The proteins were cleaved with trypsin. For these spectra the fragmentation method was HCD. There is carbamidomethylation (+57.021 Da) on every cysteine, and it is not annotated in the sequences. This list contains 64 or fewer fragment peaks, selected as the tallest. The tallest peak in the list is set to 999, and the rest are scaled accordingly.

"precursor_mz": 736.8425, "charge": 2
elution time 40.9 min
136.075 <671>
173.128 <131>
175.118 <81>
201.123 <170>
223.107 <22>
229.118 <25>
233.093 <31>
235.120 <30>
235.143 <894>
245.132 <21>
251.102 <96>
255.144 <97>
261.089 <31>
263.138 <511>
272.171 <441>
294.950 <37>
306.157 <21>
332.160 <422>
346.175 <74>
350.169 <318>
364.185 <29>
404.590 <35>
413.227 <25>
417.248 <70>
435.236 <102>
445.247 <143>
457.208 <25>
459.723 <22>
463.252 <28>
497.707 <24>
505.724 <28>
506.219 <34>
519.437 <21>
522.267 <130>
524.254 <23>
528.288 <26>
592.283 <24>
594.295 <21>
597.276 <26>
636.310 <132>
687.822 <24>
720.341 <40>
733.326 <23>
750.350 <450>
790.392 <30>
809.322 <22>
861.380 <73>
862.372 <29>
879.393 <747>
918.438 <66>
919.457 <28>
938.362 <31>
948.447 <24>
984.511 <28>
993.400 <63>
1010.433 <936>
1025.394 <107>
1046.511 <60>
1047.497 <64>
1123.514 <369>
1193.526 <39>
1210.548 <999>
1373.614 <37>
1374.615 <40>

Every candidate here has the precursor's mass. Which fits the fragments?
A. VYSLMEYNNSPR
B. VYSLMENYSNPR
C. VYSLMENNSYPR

Best fit: C

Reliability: 0.99
Peak annotations: y1 = 175.118, y2 = 272.171, y3 = 435.236, y4 = 522.267, y5 = 636.310, y6 = 750.350, y7 = 879.393, y8 = 1010.433, y8^2+ = 505.724, y9 = 1123.514, y10 = 1210.548, y11 = 1373.614, b2 = 263.138, b3 = 350.169, b4 = 463.252, b5 = 594.295, y2-NH3 = 255.144, y6-NH3 = 733.326, y7-H2O = 861.380, y7-NH3 = 862.372, y8-NH3 = 993.400, y10-NH3 = 1193.526, b3-H2O = 332.160, b4-H2O = 445.247, a2 = 235.143, int(SL-CO) = 173.128, int(SL) = 201.123, int(YS-CO) = 223.107, int(ME-CO) = 233.093, int(LM) = 245.132, int(YS) = 251.102, int(ME) = 261.089, int(YSL-H2O) = 346.175, int(YSL) = 364.185, Y immonium = 136.075, y11 13C = 1374.615